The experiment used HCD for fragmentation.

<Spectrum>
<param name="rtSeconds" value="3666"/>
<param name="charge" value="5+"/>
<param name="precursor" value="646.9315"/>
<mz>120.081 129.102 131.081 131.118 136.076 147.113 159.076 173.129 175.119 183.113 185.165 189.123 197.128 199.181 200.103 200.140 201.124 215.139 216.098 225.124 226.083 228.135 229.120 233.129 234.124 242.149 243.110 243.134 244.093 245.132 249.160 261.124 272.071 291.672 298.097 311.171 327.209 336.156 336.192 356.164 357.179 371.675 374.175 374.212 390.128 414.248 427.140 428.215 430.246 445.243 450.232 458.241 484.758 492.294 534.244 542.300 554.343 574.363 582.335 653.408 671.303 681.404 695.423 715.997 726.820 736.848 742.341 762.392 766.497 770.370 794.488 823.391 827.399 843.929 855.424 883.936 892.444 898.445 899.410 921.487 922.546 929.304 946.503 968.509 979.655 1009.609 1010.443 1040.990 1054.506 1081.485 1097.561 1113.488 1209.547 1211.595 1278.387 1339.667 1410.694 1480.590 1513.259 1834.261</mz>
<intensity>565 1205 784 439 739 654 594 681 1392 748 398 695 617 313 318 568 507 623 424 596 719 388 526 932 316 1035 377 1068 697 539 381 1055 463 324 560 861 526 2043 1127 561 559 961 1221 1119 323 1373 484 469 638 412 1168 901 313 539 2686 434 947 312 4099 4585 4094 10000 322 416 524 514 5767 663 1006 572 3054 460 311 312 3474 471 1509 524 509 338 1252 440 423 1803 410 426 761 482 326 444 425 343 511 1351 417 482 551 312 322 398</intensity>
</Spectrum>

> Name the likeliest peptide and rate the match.
1. ASVRPAVLQVEC[+57.0215]HPYLAQNELIAHC[+57.0215]QAR: 99%

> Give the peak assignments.
131.081 is a2 | 136.076 is immonium Y | 159.076 is b2 | 175.119 is y1 | 200.103 is int(AQ) | 200.140 is int(QV-28) | 201.124 is int(VE-28) | 215.139 is int(EL-28) | 216.098 is int(NE-28) | 225.124 is int(EL-18) | 226.083 is int(NE-18) | 228.135 is int(QV) | 229.120 is int(VE) | 233.129 is int(PY-28) | 242.149 is int(LQ) | 243.110 is int(QN) | 243.134 is int(EL) | 244.093 is int(NE) | 261.124 is int(PY) | 291.672 is b6^2+ | 298.097 is int(C[+57.0215]H) | 336.156 is y5^2+ | 357.179 is int(QVE) | 371.675 is y6^2+ | 374.212 is y3 | 414.248 is b4 | 427.140 is int(EC[+57.0215]H) | 428.215 is y7^2+ | 445.243 is int(PYLA) | 484.758 is y8^2+ | 534.244 is y4 | 554.343 is a6 | 582.335 is b6 | 653.408 is a7 | 671.303 is y5 | 681.404 is b7 | 742.341 is y6 | 762.392 is y13^2+ | 766.497 is a8 | 770.370 is y19^3+ | 794.488 is b8 | 843.929 is y14^2+ | 855.424 is y7 | 883.936 is y15-17^2+ | 892.444 is y15^2+ | 922.546 is b9 | 946.503 is b17^2+ | 968.509 is y8 | 1040.990 is y17^2+ | 1097.561 is y9 | 1211.595 is y10 | 1339.667 is y11 | 1410.694 is y12

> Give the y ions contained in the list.
y1, y3, y4, y5, y6, y7, y8, y9, y10, y11, y12, y13, y14, y15, y17 and y19.

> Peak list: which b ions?
b2, b4, b6, b7, b8, b9 and b17.

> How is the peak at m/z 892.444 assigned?
It is y15^2+ at m/z 892.444: the last 15 residues (PYLAQNELIAHCQAR), charge 2+.